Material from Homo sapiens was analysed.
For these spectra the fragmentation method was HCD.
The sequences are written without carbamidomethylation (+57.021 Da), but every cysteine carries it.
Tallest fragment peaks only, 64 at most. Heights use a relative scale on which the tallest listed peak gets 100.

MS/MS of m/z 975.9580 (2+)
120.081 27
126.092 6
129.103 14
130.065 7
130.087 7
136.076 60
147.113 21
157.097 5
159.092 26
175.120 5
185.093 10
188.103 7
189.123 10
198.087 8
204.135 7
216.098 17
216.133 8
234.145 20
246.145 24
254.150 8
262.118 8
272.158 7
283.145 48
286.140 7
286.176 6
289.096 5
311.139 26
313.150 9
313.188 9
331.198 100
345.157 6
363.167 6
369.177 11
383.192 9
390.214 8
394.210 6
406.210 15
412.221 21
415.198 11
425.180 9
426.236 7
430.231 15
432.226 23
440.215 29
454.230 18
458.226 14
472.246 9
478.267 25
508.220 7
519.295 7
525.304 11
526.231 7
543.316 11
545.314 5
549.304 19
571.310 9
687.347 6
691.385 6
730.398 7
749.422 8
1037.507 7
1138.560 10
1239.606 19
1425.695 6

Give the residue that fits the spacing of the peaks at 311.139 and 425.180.
The step is 114.041; asparagine (N) has residue mass 114.043 and matches it.

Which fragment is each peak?
147.113 -> y1 +K; 234.145 -> y2 +S; 331.198 -> y3 +P; 478.267 -> y4 +F; 549.304 -> y5 +A; 749.422 -> y7 +SI; 1037.507 -> y9 +CQ; 1138.560 -> y10 +T; 1239.606 -> y11 +T; 1425.695 -> y12 +W; 311.139 -> b2 +YF; 425.180 -> b3 +N; 526.231 -> b4 +T; 129.103 -> y1-H2O; 130.087 -> y1-NH3; 216.133 -> y2-H2O; 313.188 -> y3-H2O; 508.220 -> b4-H2O; 283.145 -> a2; 157.097 -> PS-CO internal; 185.093 -> PS internal; 188.103 -> NT-CO internal; 198.087 -> NT-H2O internal; 216.098 -> NT internal; 254.150 -> SIA-H2O internal; 262.118 -> FN internal; 272.158 -> SIA internal; 289.096 -> CQ internal; 345.157 -> FNT-H2O internal; 363.167 -> FNT internal; 120.081 -> imm F; 136.076 -> imm Y; 159.092 -> imm W

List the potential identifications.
{"YFNTWTTCQSIAFPSK": 0.99}

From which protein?
Myelin proteolipid protein (PLP1, P60201), residues 177 to 192.

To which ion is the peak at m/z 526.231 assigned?
m/z 526.231 is b4: the first 4 residues (YFNT), charge 1+.

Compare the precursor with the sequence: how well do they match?
The computed m/z is 975.9564; the error is therefore +1.7 ppm.

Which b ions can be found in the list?
b2, b3 and b4.